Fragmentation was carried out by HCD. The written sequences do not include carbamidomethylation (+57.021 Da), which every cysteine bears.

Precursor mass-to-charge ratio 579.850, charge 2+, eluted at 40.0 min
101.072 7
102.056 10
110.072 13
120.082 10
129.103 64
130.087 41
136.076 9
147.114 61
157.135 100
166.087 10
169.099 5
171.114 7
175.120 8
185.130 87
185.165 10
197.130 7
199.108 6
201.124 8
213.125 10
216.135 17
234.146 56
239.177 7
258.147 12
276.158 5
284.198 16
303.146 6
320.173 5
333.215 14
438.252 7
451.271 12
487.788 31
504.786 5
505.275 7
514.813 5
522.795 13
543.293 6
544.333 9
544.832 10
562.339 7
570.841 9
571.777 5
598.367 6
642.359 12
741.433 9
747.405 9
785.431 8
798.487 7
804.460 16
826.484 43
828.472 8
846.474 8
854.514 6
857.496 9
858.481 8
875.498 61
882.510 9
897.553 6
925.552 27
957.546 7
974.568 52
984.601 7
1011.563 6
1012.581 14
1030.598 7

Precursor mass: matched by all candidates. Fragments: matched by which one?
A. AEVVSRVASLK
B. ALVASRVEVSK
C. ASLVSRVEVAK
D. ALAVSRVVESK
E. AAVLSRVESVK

The answer is ALVASRVEVSK, option B. Matched b and y ions by option: 5 for A, 15 for B, 3 for C, 10 for D and 7 for E.

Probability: 99%
Peak annotations: E immonium = 102.06, y1-H2O = 129.10, y1-NH3 = 130.09, y1 = 147.11, a2 = 157.14, int. VA = 171.11, b2 = 185.13, y2-H2O = 216.14, y2 = 234.15, int. VAS = 258.15, b3 = 284.20, y3 = 333.22, y8++ = 438.25, y9++ = 487.79, y10++ = 544.33, y10++ iso1 = 544.83, precursor-H2O++ = 570.84, b6 = 598.37, a8 = 798.49, y7 = 804.46, b8 = 826.48, y8-H2O = 857.50, y8-NH3 = 858.48, y8 = 875.50, a9 = 897.55, b9 = 925.55, y9-NH3 = 957.55, y9 = 974.57, b10 = 1012.58